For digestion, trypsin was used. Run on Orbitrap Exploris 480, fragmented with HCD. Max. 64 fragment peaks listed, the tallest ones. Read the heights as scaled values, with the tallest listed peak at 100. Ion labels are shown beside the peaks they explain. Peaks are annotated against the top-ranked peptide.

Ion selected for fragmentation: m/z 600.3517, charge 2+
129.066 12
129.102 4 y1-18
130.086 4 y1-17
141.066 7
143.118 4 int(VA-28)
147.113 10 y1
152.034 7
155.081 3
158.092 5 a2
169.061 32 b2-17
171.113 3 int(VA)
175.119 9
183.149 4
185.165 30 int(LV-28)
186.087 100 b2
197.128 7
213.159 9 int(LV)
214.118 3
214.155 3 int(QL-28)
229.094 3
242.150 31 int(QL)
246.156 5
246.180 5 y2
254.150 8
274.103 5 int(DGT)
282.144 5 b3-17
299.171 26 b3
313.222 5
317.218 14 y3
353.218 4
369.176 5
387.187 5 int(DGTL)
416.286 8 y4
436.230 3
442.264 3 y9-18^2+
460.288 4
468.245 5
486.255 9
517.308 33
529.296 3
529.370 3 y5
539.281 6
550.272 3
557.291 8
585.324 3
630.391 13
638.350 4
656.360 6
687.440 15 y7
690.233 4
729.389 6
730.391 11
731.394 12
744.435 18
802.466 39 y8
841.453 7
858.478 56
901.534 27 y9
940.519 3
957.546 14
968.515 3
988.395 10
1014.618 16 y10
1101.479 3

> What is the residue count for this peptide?
Length: 12 residues.

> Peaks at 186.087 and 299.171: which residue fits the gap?
The residue mass of leucine or isoleucine (L/I) is 113.084, which matches the gap of 113.084.

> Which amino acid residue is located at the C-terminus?
Residue: lysine (K).

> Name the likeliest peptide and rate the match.
#1 GQLVDGTLVAVK (very strong)

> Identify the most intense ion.
It is b2 at m/z 186.087: the first 2 residues (GQ), charge 1+.